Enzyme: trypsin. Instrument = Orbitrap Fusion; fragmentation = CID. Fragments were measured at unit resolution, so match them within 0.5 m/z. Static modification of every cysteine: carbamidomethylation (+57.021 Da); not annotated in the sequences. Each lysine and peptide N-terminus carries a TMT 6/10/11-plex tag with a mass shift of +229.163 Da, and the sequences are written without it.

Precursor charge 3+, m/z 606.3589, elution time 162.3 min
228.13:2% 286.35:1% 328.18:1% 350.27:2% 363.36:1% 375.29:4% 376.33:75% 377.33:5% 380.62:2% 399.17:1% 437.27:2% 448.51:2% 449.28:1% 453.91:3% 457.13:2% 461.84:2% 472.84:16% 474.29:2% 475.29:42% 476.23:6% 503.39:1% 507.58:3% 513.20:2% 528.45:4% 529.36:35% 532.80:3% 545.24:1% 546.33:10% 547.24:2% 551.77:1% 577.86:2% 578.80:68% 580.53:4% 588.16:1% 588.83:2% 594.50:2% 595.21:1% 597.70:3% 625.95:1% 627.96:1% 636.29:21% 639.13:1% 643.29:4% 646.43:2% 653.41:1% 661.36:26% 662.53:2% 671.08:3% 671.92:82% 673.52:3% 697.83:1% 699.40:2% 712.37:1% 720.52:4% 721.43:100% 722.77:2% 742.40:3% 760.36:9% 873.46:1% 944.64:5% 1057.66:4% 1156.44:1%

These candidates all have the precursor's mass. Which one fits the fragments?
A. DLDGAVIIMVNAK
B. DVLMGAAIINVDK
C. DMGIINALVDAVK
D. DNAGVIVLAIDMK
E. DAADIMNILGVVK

C - DMGIINALVDAVK.

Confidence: 99%
Peaks accounted for: 721.43: b12++ | 671.92: b11++ or y11++ | 376.33: y1 | 578.80: b9++ | 475.29: y2 | 529.36: b8++ | 661.36: y4 | 636.29: b10++ | 472.84: y7++ or b7++ | 546.33: y3 | 760.36: y5 | 377.33: y1 13C | 1057.66: b8 | 528.45: y3-H2O | 646.43: b4 | 662.53: y4 13C | 547.24: y3 13C